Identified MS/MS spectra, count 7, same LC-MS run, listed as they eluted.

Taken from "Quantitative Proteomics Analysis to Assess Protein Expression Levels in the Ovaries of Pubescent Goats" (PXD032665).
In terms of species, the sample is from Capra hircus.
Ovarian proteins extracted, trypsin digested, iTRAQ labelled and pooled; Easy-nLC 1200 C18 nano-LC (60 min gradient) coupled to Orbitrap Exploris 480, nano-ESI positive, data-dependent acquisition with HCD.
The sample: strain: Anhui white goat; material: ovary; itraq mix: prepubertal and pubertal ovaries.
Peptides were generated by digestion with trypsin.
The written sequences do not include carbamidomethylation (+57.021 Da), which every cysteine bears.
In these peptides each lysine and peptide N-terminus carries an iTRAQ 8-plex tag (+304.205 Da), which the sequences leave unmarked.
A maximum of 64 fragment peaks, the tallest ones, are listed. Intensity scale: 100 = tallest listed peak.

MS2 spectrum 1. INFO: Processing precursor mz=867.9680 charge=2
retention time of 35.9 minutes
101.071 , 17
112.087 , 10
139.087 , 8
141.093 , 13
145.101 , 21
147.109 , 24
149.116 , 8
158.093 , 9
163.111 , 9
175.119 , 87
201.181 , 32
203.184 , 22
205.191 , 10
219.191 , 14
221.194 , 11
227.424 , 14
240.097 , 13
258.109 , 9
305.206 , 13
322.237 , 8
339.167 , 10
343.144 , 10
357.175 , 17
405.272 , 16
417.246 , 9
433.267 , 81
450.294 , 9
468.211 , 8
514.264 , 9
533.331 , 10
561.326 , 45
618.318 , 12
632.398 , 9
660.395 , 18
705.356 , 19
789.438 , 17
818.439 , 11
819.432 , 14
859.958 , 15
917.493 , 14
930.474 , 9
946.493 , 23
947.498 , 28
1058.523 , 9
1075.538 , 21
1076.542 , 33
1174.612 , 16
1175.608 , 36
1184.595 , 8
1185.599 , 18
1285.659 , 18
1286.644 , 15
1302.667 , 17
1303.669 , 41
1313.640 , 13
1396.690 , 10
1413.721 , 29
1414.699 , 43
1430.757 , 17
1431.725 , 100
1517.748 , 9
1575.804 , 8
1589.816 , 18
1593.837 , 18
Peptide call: QQVEQLSSNLER
Match confidence: 99%
Other candidates: n/a
PTMs: only the fixed ones | Share of listed intensity explained: 42% | Neutral mass: 1733.921 Da
Fragment assignments: 101.071: Q immonium | 112.087: R-NH3 immonium | 158.093: y1-NH3+ | 175.119: y1+ | 339.167: internal QVE-H2O | 357.175: internal QVE | 405.272: a1+ | 417.246: y3+ | 433.267: b1+ | 514.264: y4-NH3+ | 533.331: a2+ | 561.326: b2+ | 618.318: y5+ | 632.398: a3+ | 660.395: b3+ | 705.356: y6+ | 789.438: b4+ | 818.439: y7+ | 917.493: b5+ | 946.493: y8+ | 1058.523: y9-NH3+ | 1075.538: y9+ | 1174.612: y10+ | 1285.659: y11-NH3+ | 1302.667: y11+

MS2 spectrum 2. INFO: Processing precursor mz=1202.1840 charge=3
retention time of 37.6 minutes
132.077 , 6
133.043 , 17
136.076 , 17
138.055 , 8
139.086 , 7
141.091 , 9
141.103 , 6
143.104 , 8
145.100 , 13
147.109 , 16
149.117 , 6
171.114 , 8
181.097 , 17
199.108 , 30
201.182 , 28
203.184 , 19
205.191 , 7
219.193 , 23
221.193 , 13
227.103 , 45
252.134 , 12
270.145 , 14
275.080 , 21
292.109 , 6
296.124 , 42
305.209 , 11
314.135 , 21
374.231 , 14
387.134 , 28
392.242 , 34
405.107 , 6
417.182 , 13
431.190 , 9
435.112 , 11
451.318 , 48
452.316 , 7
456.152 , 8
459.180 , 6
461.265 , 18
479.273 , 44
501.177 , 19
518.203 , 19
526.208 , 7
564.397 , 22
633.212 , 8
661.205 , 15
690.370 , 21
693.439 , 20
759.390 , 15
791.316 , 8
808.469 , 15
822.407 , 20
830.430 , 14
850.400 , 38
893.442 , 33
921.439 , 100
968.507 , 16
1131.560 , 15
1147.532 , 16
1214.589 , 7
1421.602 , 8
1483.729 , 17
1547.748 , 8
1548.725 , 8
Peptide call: SSPNCAPECNCPESYPTAM[+15.9949]YCDELK
Match confidence: 99%
Other candidates: n/a
PTMs: oxidation on M19 | Share of listed intensity explained: 63% | Protein match: Lumican (LUM, A0A452FV45) | Neutral mass: 3603.530 Da
Fragment assignments: 133.043: C(cam) immonium | 136.076: Y immonium | 252.134: internal PTA-H2O | 270.145: internal PTA | 296.124: internal PES-H2O | 305.209: intact tag | 314.135: internal PES | 387.134: internal PEC | 392.242: b1+ | 405.107: internal CDE | 417.182: internal PTAM[+15.9949] | 435.112: internal CNC | 451.318: y1+ | 461.265: b2-H2O+ | 479.273: b2+ | 501.177: internal PECN | 564.397: y2+ | 661.205: internal PECNC | 690.370: b4+ | 693.439: y3+ | 808.469: y4+ | 822.407: a5+ | 850.400: b5+ | 893.442: a6+ | 921.439: b6+ | 968.507: y5+ | 1131.560: y6+ | 1147.532: b8+ | 1421.602: b10+ | 1483.729: y10-CH4SO+ | 1547.748: y10+

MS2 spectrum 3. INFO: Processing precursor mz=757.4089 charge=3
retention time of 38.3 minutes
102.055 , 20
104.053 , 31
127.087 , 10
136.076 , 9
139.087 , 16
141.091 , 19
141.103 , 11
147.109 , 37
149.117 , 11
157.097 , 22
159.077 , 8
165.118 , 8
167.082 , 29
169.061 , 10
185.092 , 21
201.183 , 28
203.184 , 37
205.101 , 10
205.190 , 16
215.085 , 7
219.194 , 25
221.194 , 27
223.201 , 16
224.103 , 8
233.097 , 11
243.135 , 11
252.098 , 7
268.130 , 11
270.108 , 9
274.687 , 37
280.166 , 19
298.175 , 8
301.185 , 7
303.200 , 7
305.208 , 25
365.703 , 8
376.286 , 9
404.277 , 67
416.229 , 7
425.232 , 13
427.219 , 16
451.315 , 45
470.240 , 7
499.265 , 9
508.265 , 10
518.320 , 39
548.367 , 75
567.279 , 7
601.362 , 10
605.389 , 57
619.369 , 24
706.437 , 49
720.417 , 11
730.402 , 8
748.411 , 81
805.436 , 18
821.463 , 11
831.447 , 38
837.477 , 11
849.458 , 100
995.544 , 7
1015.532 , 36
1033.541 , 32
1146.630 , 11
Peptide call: VNTETPSLEGTMTGPK
Match confidence: 99%
Other candidates: n/a
PTMs: only the fixed ones | Share of listed intensity explained: 70% | Protein match: AHNAK nucleoprotein (AHNAK, A0A452EQJ4) | Neutral mass: 2269.205 Da
Fragment assignments: 102.055: E immonium | 104.053: M immonium | 157.097: internal PS-CO | 159.077: internal GT | 167.082: internal PS-H2O | 185.092: internal PS | 243.135: internal LE | 274.687: y2++ | 280.166: internal PSL-H2O | 298.175: internal PSL | 303.200: y3++ | 305.208: intact tag | 376.286: a1+ | 404.277: b1+ | 427.219: internal PSLE | 451.315: y1+ | 518.320: b2+ | 548.367: y2+ | 601.362: b3-H2O+ | 605.389: y3+ | 619.369: b3+ | 706.437: y4+ | 720.417: a4+ | 730.402: b4-H2O+ | 748.411: b4+ | 821.463: a5+ | 831.447: b5-H2O+ | 837.477: y5+ | 849.458: b5+ | 995.544: y7+ | 1015.532: b7-H2O+ | 1033.541: b7+ | 1146.630: b8+

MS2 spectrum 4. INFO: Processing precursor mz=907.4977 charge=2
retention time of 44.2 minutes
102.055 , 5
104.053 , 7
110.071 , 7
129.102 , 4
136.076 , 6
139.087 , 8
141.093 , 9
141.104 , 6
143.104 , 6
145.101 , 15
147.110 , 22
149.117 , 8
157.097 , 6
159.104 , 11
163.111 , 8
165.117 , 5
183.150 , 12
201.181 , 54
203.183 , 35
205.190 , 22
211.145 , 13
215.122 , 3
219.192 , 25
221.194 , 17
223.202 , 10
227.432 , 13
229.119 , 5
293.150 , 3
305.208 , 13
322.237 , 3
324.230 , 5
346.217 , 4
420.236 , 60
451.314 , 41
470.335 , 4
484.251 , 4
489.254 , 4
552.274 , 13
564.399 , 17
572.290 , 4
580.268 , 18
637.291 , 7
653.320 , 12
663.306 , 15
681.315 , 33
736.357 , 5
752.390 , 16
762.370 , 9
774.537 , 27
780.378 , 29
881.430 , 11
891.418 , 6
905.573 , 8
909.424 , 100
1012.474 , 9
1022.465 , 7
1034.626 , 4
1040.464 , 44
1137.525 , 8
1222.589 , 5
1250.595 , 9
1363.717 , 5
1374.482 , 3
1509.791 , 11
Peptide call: DCTVEMPILK
Match confidence: 99%
Other candidates: n/a
PTMs: only the fixed ones | Share of listed intensity explained: 60% | Neutral mass: 1812.981 Da
Fragment assignments: 102.055: E immonium | 104.053: M immonium | 183.150: internal PI-CO | 211.145: internal PI | 229.119: internal VE | 305.208: intact tag | 420.236: b1+ | 451.314: y1+ | 552.274: a2+ | 564.399: y2+ | 580.268: b2+ | 653.320: a3+ | 663.306: b3-H2O+ | 681.315: b3+ | 752.390: a4+ | 762.370: b4-H2O+ | 774.537: y4+ | 780.378: b4+ | 881.430: a5+ | 891.418: b5-H2O+ | 905.573: y5+ | 909.424: b5+ | 1012.474: a6+ | 1022.465: b6-H2O+ | 1034.626: y6+ | 1040.464: b6+ | 1137.525: b7+ | 1250.595: b8+

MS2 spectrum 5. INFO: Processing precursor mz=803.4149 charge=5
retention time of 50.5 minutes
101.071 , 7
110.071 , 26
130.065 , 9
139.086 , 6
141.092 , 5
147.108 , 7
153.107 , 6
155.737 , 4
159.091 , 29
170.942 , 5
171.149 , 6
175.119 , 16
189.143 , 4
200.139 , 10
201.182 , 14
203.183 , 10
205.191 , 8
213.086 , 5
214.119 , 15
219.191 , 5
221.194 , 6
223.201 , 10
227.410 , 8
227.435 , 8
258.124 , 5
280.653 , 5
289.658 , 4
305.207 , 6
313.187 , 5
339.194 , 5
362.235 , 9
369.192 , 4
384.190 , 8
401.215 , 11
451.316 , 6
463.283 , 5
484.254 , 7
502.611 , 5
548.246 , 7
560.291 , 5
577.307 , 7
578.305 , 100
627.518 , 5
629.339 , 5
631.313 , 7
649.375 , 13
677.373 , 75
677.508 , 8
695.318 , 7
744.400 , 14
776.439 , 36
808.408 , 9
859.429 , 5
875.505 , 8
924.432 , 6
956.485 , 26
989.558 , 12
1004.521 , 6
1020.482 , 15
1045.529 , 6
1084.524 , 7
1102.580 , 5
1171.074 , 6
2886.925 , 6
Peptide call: GTDVVVNLWALHHNEKEWQQPDLFM[+15.9949]PER
Match confidence: 90%
Other candidates: n/a
PTMs: oxidation on M25 | Share of listed intensity explained: 65% | Neutral mass: 4012.038 Da
Fragment assignments: 101.071: Q immonium | 110.071: H immonium | 159.091: W immonium | 175.119: y1+ | 213.086: internal PD | 214.119: internal VN | 258.124: internal WA | 313.187: internal VVN | 362.235: b1+ | 384.190: y3-NH3+ | 401.215: y3+ | 463.283: b2+ | 484.254: y4-CH4SO+ | 548.246: y4+ | 560.291: b3-H2O+ | 578.305: b3+ | 677.373: b4+ | 695.318: y5+ | 744.400: y6-CH4SO+ | 776.439: b5+ | 808.408: y6+ | 859.429: y7-CH4SO+ | 875.505: b6+ | 956.485: y8-CH4SO+ | 989.558: b7+ | 1020.482: y8+

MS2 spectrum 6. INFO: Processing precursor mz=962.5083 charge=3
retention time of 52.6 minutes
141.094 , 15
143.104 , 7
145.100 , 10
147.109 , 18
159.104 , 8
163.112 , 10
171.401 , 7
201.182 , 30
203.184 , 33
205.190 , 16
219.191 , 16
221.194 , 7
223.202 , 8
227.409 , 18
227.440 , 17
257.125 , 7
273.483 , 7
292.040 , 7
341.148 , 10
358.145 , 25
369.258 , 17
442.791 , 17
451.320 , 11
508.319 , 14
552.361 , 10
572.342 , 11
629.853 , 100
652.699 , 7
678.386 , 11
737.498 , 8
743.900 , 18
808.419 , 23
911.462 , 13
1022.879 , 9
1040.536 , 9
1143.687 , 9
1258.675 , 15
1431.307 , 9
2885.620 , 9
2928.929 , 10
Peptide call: KFMQDPMEIFVDDETK
Match confidence: 99%
Other candidates: n/a
PTMs: only the fixed ones | Share of listed intensity explained: 43% | Protein match: Spliceosome RNA helicase DDX39B (DDX39B, A0A452DQY2) | Neutral mass: 2884.503 Da
Fragment assignments: 369.258: b1++ | 442.791: b2++ | 451.320: y1+ | 508.319: b3++ | 552.361: y2+ | 572.342: b4++ | 629.853: b5++ | 678.386: b6++ | 737.498: b1+ | 743.900: b7++ | 808.419: b8++ | 911.462: y5+ | 1143.687: b4+

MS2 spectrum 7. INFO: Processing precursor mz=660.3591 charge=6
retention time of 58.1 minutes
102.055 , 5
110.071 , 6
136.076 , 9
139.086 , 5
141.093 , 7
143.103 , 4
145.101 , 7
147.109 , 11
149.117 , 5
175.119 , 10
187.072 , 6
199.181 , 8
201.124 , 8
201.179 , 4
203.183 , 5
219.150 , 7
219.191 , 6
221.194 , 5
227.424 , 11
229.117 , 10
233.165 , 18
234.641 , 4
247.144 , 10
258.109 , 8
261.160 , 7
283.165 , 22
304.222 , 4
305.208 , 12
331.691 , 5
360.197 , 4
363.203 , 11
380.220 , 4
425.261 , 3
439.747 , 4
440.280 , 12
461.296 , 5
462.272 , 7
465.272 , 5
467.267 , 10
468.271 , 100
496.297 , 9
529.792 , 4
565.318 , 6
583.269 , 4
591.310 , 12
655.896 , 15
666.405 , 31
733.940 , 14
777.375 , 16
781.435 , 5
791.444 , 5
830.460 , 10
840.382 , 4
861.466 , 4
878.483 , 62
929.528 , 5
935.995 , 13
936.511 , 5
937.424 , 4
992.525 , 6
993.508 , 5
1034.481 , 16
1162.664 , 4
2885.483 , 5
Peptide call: YPPPAVEADAADIVFLIDSSDGVKPDGIAHIR
Match confidence: 90%
Other candidates: n/a
PTMs: only the fixed ones | Share of listed intensity explained: 67% | Protein match: Collagen alpha-3(VI) chain (COL6A3, A0A452F573) | Neutral mass: 3956.111 Da
Fragment assignments: 102.055: E immonium | 110.071: H immonium | 136.076: Y immonium | 175.119: y1+ | 187.072: internal AD | 201.124: internal VE-CO | 219.150: internal VF-CO | 229.117: internal VE | 233.165: internal FL-CO | 247.144: internal VF | 258.109: internal ADA | 261.160: internal FL | 363.203: internal PPPA | 425.261: y3+ | 439.747: y8++ | 440.280: a1+ | 462.272: internal PPPAV | 468.271: b1+ | 496.297: y4+ | 565.318: b2+ | 583.269: internal PAVEAD | 591.310: internal PPPAVE | 655.896: y9++ | 666.405: y6+ | 733.940: y11++ | 781.435: y7+ | 791.444: y12++ | 830.460: b5+ | 861.466: y8-NH3+ | 878.483: y8+ | 929.528: b6+ | 935.995: y15++ | 992.525: y16++